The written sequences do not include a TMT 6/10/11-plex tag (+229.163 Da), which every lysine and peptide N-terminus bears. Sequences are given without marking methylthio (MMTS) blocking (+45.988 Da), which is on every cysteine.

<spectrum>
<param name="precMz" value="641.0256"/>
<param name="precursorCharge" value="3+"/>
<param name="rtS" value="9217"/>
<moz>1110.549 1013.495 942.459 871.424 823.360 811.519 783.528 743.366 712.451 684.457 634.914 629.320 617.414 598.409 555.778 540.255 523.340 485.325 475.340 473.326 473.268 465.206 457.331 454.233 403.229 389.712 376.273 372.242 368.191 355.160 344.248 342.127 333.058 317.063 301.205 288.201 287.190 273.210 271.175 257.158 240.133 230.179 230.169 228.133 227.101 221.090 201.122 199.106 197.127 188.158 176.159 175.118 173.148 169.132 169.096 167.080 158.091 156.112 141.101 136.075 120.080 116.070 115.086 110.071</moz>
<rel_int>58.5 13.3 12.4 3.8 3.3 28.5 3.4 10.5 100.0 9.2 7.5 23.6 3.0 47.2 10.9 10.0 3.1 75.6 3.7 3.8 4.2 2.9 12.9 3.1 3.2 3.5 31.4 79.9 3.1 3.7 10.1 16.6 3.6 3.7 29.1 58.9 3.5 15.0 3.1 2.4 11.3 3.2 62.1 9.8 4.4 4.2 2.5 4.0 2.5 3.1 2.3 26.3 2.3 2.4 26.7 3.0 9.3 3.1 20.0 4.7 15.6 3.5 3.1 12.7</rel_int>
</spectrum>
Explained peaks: 141.101 (internal PA-CO), 158.091 (y1-NH3), 169.096 (internal PA), 169.132 (internal VP-CO), 175.118 (y1), 197.127 (internal VP), 199.106 (internal PE-CO), 227.101 (internal PE), 228.133 (internal LN), 230.169 (intact tag), 240.133 (internal PAA), 271.175 (y2-NH3), 273.210 (a1), 288.201 (y2), 301.205 (b1), 342.127 (internal PED), 344.248 (a2), 368.191 (internal PAAQ), 372.242 (b2), 403.229 (y3), 457.331 (a3), 485.325 (b3), 555.778 (y10^2+), 598.409 (b4), 629.320 (y5), 684.457 (a5), 712.451 (b5), 743.366 (y6), 783.528 (a6), 811.519 (b6), 871.424 (y7), 942.459 (y8), 1013.495 (y9), 1110.549 (y10)
Candidate: AAILNVPAAQNPEDLR - 99%
PTMs: only the fixed ones
Monoisotopic mass: 1920.0632 Da
Share of listed intensity explained: 83%
Precursor neutral mass: 1920.055 Da

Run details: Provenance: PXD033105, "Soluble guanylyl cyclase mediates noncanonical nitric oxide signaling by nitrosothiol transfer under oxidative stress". The study covers Mus musculus and Rattus norvegicus. The protease here was trypsin. Tandem mass spectra were obtained on Q Exactive HF.